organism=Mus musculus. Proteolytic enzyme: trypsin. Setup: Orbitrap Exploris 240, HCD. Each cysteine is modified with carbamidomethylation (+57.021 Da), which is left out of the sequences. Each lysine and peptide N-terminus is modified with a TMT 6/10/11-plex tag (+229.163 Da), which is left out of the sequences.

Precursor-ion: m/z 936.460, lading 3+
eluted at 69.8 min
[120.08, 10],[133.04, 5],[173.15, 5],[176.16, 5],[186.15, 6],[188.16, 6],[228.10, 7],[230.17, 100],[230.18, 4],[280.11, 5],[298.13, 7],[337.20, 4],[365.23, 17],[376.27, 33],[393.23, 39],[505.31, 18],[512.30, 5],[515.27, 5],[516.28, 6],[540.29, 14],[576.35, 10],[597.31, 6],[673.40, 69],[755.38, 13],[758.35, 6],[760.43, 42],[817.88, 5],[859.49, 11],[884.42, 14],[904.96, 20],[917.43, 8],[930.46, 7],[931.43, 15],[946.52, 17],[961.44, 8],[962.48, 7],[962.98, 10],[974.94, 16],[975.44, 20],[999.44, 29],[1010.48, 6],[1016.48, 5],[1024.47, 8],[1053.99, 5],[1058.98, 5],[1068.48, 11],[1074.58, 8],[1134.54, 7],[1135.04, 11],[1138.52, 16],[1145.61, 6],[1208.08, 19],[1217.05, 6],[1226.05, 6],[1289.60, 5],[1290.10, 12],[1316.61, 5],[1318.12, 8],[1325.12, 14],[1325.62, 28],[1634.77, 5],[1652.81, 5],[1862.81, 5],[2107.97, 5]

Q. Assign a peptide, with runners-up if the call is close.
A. YFGGTEDRLSCFAQSVSPAEK
Estimated confidence: 99%

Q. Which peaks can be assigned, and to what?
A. imm F 120.08, imm C(cam) 133.04, whole tag 230.17, int PAE 298.13, y(4)^2+ 337.20, a(1) 365.23, y(1) 376.27, b(1) 393.23, y(2) 505.31, a(2) 512.30, b(2) 540.29, y(3) 576.35, b(3) 597.31, y(4) 673.40, b(5) 755.38, b(11)^2+ 758.35, y(5) 760.43, y(6) 859.49, b(6) 884.42, y(14)^2+ 904.96, precursor-H2O^3+ 930.46, b(14)^2+ 931.43, y(7) 946.52, y(15)^2+ 962.48, y(15)^2+ 13C 962.98, b(15)^2+ 974.94, b(15)^2+ 13C 975.44, b(7) 999.44, b(16)^2+ 1024.47, b(17)-H2O^2+ 1058.98, y(8) 1074.58, y(19)^2+ 1134.54, y(19)^2+ 13C 1135.04, b(8)-NH3 1138.52, y(9) 1145.61, y(20)^2+ 1208.08, y(13) 1652.81

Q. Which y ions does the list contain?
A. y1, y2, y3, y4, y5, y6, y7, y8, y9, y13, y14, y15, y19 and y20.

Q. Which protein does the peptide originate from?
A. Fascin (Fscn1, Q61553), residues 111 to 131.

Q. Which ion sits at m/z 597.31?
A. m/z 597.31 is assigned as b(3), that is, the first 3 residues (YFG), charge 1+.